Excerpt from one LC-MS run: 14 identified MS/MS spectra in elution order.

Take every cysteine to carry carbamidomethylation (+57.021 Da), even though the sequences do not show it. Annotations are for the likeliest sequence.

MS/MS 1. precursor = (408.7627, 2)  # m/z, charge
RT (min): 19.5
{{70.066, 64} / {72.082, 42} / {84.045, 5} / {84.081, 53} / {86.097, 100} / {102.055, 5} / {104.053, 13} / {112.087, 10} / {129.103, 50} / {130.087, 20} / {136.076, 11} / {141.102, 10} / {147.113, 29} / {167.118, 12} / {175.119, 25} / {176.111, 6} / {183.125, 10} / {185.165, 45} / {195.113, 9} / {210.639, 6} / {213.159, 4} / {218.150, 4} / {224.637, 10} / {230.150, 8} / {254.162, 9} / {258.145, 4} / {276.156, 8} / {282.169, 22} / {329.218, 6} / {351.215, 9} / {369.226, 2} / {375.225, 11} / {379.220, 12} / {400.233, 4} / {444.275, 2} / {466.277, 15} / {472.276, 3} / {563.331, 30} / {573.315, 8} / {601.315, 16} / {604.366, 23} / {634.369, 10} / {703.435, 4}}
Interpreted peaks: 72.082 is imm. V; 84.045 is imm. E-H2O; 84.081 is imm. K-NH3; 86.097 is imm. L/I; 102.055 is imm. E; 129.103 is y1-H2O; 130.087 is y1-NH3; 147.113 is y1; 185.165 is a2; 213.159 is b2; 258.145 is y2-H2O; 276.156 is y2; 329.218 is int VTK; 375.225 is y3; 604.366 is y5; 703.435 is y6
Suggested sequence: LVTKVEK
Estimated confidence: 0.95
Formula: C37H69N9O11
Mass error: -1.0 ppm
Explained intensity: 55%
Precursor neutral mass: 815.511 Da

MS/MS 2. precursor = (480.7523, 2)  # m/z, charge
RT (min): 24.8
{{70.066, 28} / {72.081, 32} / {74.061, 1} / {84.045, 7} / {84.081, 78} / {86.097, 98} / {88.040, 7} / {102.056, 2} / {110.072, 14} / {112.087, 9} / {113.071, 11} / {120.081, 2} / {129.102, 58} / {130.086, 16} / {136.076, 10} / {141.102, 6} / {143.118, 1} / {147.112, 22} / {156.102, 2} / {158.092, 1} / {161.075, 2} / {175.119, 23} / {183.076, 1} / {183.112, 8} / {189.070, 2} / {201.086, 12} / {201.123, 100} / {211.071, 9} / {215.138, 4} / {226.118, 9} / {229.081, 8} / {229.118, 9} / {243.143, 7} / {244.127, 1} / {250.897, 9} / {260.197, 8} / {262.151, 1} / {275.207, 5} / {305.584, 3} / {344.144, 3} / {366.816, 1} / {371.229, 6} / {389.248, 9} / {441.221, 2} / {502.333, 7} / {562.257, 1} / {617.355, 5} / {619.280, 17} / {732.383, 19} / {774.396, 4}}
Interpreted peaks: 84.081 is imm. K-NH3; 86.097 is imm. L/I; 88.040 is a1; 129.102 is y1-H2O; 130.086 is y1-NH3; 147.112 is y1; 201.123 is a2; 229.118 is b2; 243.143 is int NK; 275.207 is y2; 344.144 is b3; 389.248 is y3; 502.333 is y4; 617.355 is y5; 732.383 is y6
Suggested sequence: DLDDINKK
Estimated confidence: 0.99
Formula: C40H69N11O16
Mass error: -2.4 ppm
Explained intensity: 63%
Precursor neutral mass: 959.490 Da

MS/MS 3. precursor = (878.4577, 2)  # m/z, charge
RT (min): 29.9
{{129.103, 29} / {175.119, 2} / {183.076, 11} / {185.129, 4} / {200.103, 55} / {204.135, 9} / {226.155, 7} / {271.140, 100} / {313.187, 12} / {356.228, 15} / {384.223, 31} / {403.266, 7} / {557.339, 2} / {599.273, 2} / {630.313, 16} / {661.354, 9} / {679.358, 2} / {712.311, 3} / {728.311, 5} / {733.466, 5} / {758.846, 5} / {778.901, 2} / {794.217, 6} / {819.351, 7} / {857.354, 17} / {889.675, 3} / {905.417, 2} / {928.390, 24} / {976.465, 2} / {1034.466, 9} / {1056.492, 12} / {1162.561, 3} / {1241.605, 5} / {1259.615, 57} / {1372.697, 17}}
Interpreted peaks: 129.103 is y1-H2O; 183.076 is b2-NH3; 185.129 is int AI; 200.103 is b2; 204.135 is y2; 226.155 is int PK; 271.140 is b3; 313.187 is int QAI; 356.228 is a4; 384.223 is b4; 403.266 is y4; 630.313 is y11²⁺; 661.354 is y6; 728.311 is int PKEEDE; 905.417 is y8; 1034.466 is y9; 1162.561 is y10; 1241.605 is y11-H2O; 1259.615 is y11; 1372.697 is y12
Suggested sequence: AQAILPKEEDEEAKGK
Estimated confidence: 0.99
Formula: C75H126N20O28
Mass error: -2.4 ppm
Explained intensity: 81%
Precursor neutral mass: 1754.901 Da

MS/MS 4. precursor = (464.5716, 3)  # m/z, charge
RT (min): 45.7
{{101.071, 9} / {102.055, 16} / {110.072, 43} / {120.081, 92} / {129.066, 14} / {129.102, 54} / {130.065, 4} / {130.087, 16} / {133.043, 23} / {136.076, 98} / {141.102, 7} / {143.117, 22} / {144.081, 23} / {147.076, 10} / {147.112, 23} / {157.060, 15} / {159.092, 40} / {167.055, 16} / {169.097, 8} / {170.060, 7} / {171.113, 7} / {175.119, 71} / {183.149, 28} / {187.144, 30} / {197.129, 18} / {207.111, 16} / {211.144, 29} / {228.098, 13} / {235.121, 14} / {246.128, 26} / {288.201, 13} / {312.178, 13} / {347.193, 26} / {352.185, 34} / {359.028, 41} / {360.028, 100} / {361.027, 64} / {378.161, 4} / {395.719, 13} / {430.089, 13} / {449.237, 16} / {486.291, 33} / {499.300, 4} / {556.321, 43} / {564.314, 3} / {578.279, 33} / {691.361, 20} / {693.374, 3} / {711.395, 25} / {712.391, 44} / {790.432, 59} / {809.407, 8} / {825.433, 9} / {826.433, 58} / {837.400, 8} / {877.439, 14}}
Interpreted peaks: 101.071 is a1; 102.055 is imm. E; 110.072 is imm. H; 133.043 is imm. C(cam); 159.092 is imm. W; 175.119 is y1; 312.178 is y2; 449.237 is y3; 578.279 is y4; 691.361 is y5; 877.439 is y6
Suggested sequence: QLCIWIEHHR
Estimated confidence: 0.99
Formula: C62H94N20O15S
Mass error: +0.1 ppm
Explained intensity: 20%
Precursor neutral mass: 1390.693 Da

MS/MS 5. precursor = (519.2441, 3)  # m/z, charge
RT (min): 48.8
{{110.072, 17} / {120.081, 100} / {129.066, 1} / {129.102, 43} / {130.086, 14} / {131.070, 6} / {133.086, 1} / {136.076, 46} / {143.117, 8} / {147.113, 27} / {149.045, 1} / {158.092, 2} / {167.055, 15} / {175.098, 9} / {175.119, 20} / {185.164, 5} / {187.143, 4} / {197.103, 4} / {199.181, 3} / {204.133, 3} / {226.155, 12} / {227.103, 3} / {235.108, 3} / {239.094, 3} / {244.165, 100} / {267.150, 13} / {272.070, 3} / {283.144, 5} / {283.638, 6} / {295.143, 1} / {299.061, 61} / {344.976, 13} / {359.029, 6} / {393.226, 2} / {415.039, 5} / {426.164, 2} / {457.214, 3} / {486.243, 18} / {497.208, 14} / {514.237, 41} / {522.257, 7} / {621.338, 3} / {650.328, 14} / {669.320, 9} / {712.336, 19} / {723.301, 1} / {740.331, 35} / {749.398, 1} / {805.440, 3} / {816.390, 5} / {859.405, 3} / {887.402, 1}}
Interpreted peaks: 120.081 is imm. F; 129.102 is y1-H2O; 130.086 is y1-NH3; 136.076 is imm. Y; 147.113 is y1; 197.103 is b2-NH3; 226.155 is y2-H2O; 227.103 is int PE; 244.165 is y2; 267.150 is int FF-CO; 295.143 is int FF; 426.164 is int FYD; 457.214 is b4; 486.243 is a5; 497.208 is b5-NH3; 514.237 is b5; 522.257 is y4; 669.320 is y5; 712.336 is a7; 723.301 is b7-NH3; 740.331 is b7; 816.390 is y6; 859.405 is a8; 887.402 is b8
Suggested sequence: GRENGPEFFYDPK
Estimated confidence: 0.99
Formula: C71H98N18O22
Mass error: +0.1 ppm
Explained intensity: 70%
Precursor neutral mass: 1554.710 Da

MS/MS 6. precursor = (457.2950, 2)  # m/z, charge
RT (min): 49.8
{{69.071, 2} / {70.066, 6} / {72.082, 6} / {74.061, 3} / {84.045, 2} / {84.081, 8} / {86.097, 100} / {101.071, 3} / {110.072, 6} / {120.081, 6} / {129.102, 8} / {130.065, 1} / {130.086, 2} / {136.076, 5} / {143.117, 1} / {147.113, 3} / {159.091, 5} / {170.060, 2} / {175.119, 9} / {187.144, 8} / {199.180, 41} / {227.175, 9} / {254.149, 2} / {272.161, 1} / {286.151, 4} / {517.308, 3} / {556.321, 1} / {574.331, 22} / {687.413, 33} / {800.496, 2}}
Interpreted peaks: 74.061 is imm. T; 84.045 is imm. Q-NH3; 86.097 is imm. L/I; 101.071 is imm. Q; 175.119 is y1; 199.180 is a2; 227.175 is b2; 254.149 is int IGT-H2O; 272.161 is int IGT; 286.151 is y2-NH3; 517.308 is y4; 556.321 is y5-H2O; 574.331 is y5; 687.413 is y6; 800.496 is y7
Suggested sequence: LIIGTLQR
Estimated confidence: 0.99
Formula: C41H76N12O11
Mass error: -0.2 ppm
Explained intensity: 78%
Precursor neutral mass: 912.575 Da

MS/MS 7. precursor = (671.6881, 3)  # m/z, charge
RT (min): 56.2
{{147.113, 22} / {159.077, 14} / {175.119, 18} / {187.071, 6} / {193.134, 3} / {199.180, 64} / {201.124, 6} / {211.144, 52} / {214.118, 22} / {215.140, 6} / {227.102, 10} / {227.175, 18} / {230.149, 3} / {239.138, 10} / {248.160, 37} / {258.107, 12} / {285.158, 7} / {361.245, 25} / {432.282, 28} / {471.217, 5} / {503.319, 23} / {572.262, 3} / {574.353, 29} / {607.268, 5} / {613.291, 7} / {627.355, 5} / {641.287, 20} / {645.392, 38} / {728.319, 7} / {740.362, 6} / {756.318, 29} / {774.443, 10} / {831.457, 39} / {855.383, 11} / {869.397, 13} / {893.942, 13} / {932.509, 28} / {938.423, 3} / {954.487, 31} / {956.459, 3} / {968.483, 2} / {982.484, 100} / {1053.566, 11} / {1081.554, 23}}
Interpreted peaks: 147.113 is y1; 159.077 is int TG; 187.071 is int GE; 199.180 is a2; 201.124 is int VT; 214.118 is int AAA; 215.140 is int LT; 227.102 is int EP; 227.175 is b2; 230.149 is y2-H2O; 248.160 is y2; 258.107 is int GEA; 285.158 is int AAAA; 361.245 is y3; 432.282 is y4; 503.319 is y5; 574.353 is y6; 645.392 is y7; 774.443 is y8; 831.457 is y9; 893.942 is y17²⁺; 932.509 is y10; 954.487 is a8; 982.484 is b8; 1081.554 is b9
Suggested sequence: LLDEREPEVTGEAAAALTK
Estimated confidence: 0.99
Formula: C86H145N23O32
Mass error: -0.1 ppm
Explained intensity: 74%
Precursor neutral mass: 2012.042 Da

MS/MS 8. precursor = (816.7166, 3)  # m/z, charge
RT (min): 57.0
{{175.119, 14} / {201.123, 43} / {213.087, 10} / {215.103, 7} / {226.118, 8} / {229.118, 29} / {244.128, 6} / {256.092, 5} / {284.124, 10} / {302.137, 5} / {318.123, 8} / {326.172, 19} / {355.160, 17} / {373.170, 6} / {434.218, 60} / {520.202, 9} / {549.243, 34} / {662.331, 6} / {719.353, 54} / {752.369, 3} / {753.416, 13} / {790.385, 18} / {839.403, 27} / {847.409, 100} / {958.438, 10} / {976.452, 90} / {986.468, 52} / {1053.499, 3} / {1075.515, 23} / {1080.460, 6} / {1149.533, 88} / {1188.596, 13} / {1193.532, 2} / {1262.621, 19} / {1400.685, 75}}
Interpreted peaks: 175.119 is y1; 201.123 is a2; 213.087 is int PD; 215.103 is int DV; 229.118 is b2; 244.128 is int DK; 318.123 is y2-NH3; 326.172 is int PDL; 434.218 is y3; 520.202 is int PSGYD; 549.243 is y4; 662.331 is y5; 719.353 is y6; 790.385 is y7; 847.409 is y8; 958.438 is y9-H2O; 976.452 is y9; 1075.515 is y10; 1188.596 is y11; 1400.685 is y13
Suggested sequence: VEDGPSGYDKPDLVEGAGIDVCR
Estimated confidence: 0.99
Formula: C103H162N28O39S
Mass error: +0.2 ppm
Explained intensity: 71%
Precursor neutral mass: 2447.128 Da

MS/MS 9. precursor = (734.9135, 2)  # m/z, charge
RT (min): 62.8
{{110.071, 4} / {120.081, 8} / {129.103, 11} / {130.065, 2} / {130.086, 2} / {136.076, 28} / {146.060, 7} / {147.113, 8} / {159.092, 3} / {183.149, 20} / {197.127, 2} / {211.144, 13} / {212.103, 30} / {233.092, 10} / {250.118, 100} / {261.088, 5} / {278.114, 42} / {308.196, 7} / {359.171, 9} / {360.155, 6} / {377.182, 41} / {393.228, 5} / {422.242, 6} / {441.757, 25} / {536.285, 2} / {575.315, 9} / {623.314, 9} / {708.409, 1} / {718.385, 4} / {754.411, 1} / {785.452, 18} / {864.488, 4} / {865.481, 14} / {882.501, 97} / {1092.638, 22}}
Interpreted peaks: 129.103 is y1-H2O; 130.086 is y1-NH3; 136.076 is imm. Y; 147.113 is y1; 183.149 is int PL-CO; 197.127 is int VP; 211.144 is int PL; 250.118 is a2; 261.088 is b2-NH3; 278.114 is b2; 308.196 is int PLP; 359.171 is b3-H2O; 360.155 is b3-NH3; 377.182 is b3; 393.228 is y7²⁺; 422.242 is int PPIN; 441.757 is y8²⁺; 536.285 is int PPINN; 575.315 is y5; 623.314 is int PPINNS; 785.452 is y7; 864.488 is y8-H2O; 865.481 is y8-NH3; 882.501 is y8; 1092.638 is y10
Suggested sequence: NYVPLPPINNSIK
Estimated confidence: 0.99
Formula: C68H109N17O19
Mass error: +2.6 ppm
Explained intensity: 88%
Species: Arabidopsis thaliana
Precursor neutral mass: 1467.812 Da

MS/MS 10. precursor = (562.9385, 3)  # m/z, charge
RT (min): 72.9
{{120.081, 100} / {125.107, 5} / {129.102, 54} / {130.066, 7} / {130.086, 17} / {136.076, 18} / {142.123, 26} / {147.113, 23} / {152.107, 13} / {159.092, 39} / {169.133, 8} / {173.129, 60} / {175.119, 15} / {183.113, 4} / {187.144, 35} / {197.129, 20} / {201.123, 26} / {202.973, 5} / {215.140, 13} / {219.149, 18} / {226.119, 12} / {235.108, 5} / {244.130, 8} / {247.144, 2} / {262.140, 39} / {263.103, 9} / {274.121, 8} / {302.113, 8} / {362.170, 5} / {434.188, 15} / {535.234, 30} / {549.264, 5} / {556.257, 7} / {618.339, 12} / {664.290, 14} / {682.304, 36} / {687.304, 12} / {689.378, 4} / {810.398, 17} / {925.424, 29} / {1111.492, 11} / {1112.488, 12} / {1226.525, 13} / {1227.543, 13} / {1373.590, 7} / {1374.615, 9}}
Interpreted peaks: 120.081 is imm. F; 129.102 is y1-H2O; 130.086 is y1-NH3; 147.113 is y1; 159.092 is imm. W; 173.129 is int TV-CO; 183.113 is int TV-H2O; 187.144 is a2; 197.129 is b2-H2O; 201.123 is int TV; 215.140 is b2; 219.149 is int VF-CO; 235.108 is int FD-CO; 244.130 is y2-H2O; 247.144 is int VF; 262.140 is y2; 263.103 is int FD; 302.113 is int DW; 362.170 is int VFD; 434.188 is y4; 535.234 is y5; 556.257 is y9²⁺; 664.290 is y6-H2O; 682.304 is y6; 687.304 is y11²⁺; 810.398 is y7; 925.424 is y8; 1111.492 is y9; 1112.488 is y9 M+1; 1226.525 is y10; 1373.590 is y11
Suggested sequence: LTVFDWDKFTGDDK
Estimated confidence: 0.99
Formula: C78H111N17O25
Mass error: -0.0 ppm
Explained intensity: 81%
Species: Arabidopsis thaliana
Precursor neutral mass: 1685.794 Da

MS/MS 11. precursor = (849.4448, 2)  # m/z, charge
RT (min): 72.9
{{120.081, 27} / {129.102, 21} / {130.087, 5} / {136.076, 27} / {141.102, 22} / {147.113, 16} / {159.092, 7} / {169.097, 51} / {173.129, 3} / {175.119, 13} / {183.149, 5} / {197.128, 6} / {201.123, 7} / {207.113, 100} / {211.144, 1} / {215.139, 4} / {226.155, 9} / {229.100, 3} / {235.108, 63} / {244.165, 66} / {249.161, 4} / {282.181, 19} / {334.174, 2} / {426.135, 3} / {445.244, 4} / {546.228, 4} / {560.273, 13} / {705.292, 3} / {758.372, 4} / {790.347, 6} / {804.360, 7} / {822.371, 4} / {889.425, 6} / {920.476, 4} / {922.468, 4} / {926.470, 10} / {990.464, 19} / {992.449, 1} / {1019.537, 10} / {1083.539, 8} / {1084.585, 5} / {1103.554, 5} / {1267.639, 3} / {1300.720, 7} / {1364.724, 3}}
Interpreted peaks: 120.081 is imm. F; 129.102 is y1-H2O; 130.087 is y1-NH3; 136.076 is imm. Y; 141.102 is int PA-CO; 147.113 is y1; 169.097 is int PA; 173.129 is int TV-CO; 183.149 is int IP-CO; 197.128 is int VP; 201.123 is int TV; 207.113 is a2; 211.144 is int IP; 215.139 is int TI; 226.155 is y2-H2O; 235.108 is b2; 244.165 is y2; 282.181 is int PAI; 334.174 is b3; 426.135 is int YDM[Oxidation]; 445.244 is int PAIY; 560.273 is int PAIYD; 920.476 is y8; 1019.537 is y9-CH4SO; 1083.539 is y9; 1300.720 is y12-CH4SO; 1364.724 is y12
Suggested sequence: SFVPAIYDM[Oxidation]TVTIPK
Estimated confidence: 0.99
Formula: C79H124N16O23S
Mass error: +0.3 ppm
Explained intensity: 82%
Precursor neutral mass: 1696.875 Da

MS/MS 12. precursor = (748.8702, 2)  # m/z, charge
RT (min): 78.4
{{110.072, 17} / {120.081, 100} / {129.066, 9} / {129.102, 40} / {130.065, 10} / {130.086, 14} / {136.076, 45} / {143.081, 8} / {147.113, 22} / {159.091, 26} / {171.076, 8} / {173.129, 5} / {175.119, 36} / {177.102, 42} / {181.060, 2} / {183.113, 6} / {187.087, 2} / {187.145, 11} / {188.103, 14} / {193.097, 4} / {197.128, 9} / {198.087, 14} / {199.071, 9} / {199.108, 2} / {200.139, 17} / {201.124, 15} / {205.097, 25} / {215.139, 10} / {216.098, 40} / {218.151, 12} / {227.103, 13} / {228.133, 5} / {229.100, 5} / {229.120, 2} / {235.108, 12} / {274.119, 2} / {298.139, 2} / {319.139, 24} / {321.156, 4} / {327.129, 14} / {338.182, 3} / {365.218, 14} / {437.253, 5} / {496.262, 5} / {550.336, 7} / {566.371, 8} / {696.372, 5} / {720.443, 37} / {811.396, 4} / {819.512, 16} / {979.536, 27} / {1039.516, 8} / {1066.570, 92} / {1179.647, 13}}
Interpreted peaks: 120.081 is imm. F; 129.102 is y1-H2O; 130.086 is y1-NH3; 147.113 is y1; 188.103 is a2; 198.087 is b2-H2O; 199.071 is b2-NH3; 200.139 is y2-H2O; 201.124 is y2-NH3; 216.098 is b2; 218.151 is y2; 327.129 is b3-H2O; 365.218 is y3; 496.262 is y4; 696.372 is y6; 811.396 is y7; 1039.516 is y9
Suggested sequence: NTEIDLDSLMFAK
Estimated confidence: 0.99
Formula: C65H105N15O23S
Mass error: +2.0 ppm
Explained intensity: 38%
Precursor neutral mass: 1495.726 Da

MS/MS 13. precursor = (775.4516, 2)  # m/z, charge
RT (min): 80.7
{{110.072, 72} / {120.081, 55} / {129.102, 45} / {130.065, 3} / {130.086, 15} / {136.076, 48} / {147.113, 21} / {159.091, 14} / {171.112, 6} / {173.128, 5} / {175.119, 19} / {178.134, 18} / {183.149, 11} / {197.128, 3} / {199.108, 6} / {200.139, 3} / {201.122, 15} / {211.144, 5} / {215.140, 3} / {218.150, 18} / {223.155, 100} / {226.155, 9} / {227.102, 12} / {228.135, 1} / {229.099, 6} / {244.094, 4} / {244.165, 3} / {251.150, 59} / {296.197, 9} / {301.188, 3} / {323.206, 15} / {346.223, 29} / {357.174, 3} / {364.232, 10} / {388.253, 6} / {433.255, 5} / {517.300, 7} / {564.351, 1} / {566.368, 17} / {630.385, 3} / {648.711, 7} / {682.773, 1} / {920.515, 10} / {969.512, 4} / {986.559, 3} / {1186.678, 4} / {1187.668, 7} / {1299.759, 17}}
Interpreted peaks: 110.072 is imm. H; 129.102 is y1-H2O; 130.086 is y1-NH3; 147.113 is y1; 171.112 is int GI; 200.139 is y2-H2O; 201.122 is y2-NH3; 218.150 is y2; 223.155 is a2; 244.094 is int DQ; 251.150 is b2; 346.223 is b3-H2O; 357.174 is int LDQ; 364.232 is b3; 388.253 is y4; 433.255 is b4-H2O; 517.300 is y5; 564.351 is b5; 630.385 is y6; 920.515 is b8; 969.512 is y9-NH3; 986.559 is y9; 1186.678 is y11; 1299.759 is y12
Suggested sequence: HIISLLDQIEGIAK
Estimated confidence: 0.99
Formula: C70H120N18O21
Mass error: +0.7 ppm
Explained intensity: 62%
Precursor neutral mass: 1548.889 Da

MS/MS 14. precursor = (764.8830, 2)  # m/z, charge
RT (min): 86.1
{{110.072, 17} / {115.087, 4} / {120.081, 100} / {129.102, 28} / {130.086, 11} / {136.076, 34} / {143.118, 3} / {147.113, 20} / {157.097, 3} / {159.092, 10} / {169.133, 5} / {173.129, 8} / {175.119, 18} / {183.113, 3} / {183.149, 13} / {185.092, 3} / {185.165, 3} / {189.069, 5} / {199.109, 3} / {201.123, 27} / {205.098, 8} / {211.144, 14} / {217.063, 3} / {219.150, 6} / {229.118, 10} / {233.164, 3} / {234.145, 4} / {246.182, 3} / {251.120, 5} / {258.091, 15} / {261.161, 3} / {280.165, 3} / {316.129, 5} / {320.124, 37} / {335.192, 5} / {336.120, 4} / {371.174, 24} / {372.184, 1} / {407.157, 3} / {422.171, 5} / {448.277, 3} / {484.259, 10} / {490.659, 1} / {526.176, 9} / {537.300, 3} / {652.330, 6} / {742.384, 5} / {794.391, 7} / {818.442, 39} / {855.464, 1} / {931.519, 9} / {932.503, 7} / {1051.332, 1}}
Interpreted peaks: 120.081 is imm. F; 129.102 is y1-H2O; 130.086 is y1-NH3; 147.113 is y1; 183.149 is int LP-CO; 205.098 is b2; 211.144 is int LP; 233.164 is int FL-CO; 234.145 is y2; 258.091 is int PC; 261.161 is int FL; 320.124 is b3; 335.192 is y3; 371.174 is int LPC; 448.277 is y4; 484.259 is int LPCL; 818.442 is y7
Suggested sequence: FGDMFLPCLLTSK
Estimated confidence: 0.99
Formula: C70H109N15O19S2
Mass error: +3.2 ppm
Explained intensity: 58%
Species: Arabidopsis thaliana
Precursor neutral mass: 1527.751 Da

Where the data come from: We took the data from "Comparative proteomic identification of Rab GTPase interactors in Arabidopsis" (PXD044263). Taxonomy: Arabidopsis thaliana. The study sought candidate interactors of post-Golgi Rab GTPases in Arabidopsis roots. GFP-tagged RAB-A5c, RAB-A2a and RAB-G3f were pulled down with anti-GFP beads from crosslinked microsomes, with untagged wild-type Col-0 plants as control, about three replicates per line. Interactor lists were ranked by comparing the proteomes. Experimental condition: strain: Col-0; material: roots; treatment: naphthyl acetic acid; dose: 5 µM; time: 3 days after treatment (17 days growth); medium: 0.3x Murashige and Skoog, 1% sucrose, liquid; extract: anti-GFP co-immunoprecipitation of crosslinked microsomes. Enzymatic digestion was performed using trypsin. Note that the instrument was Q Exactive.